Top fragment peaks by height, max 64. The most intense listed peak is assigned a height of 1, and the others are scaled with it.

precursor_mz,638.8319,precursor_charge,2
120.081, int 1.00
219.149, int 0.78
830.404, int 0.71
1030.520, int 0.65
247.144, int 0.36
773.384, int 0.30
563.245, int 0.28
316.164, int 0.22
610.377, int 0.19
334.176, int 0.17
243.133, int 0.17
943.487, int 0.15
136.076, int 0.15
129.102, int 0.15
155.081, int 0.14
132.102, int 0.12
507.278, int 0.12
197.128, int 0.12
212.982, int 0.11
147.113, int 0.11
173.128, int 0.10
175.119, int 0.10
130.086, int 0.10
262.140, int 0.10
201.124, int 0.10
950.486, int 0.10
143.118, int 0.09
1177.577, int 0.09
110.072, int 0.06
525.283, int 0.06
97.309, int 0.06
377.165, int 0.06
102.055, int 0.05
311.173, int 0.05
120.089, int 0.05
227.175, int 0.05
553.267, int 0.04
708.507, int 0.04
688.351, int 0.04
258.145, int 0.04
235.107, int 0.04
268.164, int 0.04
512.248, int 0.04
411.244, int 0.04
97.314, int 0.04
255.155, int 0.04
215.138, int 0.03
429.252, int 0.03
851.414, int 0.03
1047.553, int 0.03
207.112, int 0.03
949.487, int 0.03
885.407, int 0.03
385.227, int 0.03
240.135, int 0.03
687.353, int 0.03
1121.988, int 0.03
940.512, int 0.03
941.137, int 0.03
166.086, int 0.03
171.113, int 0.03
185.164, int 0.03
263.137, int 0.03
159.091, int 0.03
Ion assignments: 120.08 [imm(F)], 219.15 [a2], 830.40 [y7], 1030.52 [y9], 247.14 [b2], 773.38 [y6], 563.25 [y4], 316.16 [b3-H2O], 334.18 [b3], 943.49 [y8], 129.10 [y1-H2O], 155.08 [int(GP)], 147.11 [y1], 173.13 [int(SL-CO)], 130.09 [y1-NH3], 262.14 [y2], 201.12 [int(SL)], 143.12 [int(LG-CO)], 1177.58 [y10], 377.17 [y3], 258.15 [int(SLG)], 235.11 [int(FS)], 268.16 [int(LGP)], 512.25 [int(PIWD)], 429.25 [b4-H2O], 207.11 [int(FS-CO)], 240.14 [int(SLG-H2O)], 171.11 [int(LG)], 159.09 [imm(W)]
Candidates:
1) VFSLGPIWDDK | 0.99
Modified residues: none | Theoretical neutral mass: 1275.6499 Da | Precursor mass error: -0.5 ppm | Share of listed intensity explained: 73% | Backbone bonds with an ion: 9 of 10 | Protein: Collagen alpha-6(VI) chain (COL6A6, A6NMZ7) | Protein's organism: Homo sapiens

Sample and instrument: Derived from Homo sapiens. Recorded for this sample: material: lung tissue; clinical group: adjacent non-malignant lung tissue; method: nanoLC-MS/MS, Q Exactive Plus, data-dependent, label-free. Acquired with HCD fragmentation.